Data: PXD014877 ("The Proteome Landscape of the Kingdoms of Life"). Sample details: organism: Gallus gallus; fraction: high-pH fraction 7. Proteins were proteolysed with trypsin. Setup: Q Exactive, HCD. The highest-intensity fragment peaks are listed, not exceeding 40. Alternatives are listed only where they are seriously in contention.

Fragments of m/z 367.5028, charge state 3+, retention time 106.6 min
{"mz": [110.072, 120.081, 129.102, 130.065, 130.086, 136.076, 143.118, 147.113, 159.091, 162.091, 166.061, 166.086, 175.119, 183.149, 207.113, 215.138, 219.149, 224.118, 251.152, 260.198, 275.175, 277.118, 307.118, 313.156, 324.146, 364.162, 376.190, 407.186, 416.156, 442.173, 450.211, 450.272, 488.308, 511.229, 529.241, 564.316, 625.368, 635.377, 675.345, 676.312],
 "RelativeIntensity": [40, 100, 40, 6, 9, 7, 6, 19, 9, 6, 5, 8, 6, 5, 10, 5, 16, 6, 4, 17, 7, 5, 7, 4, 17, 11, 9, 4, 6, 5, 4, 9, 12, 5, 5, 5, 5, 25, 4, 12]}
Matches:
#1 TWHPEHFF - 85%
Modifications: none | Calculated mass: 1099.4876 Da | Matched intensity: 41% | Backbone bonds with an ion: 5 of 7 | Termini: one end was not made by the enzyme | Residues the ladder does not order: T1-W2, P4-E5
Identified fragments: 110.072 = imm. H, 120.081 = imm. F, 159.091 = imm. W, 166.086 = y_1, 313.156 = y_2, 364.162 = int(HPE), 407.186 = y_6++, 450.211 = y_3, 511.229 = int(PEHF), 676.312 = y_5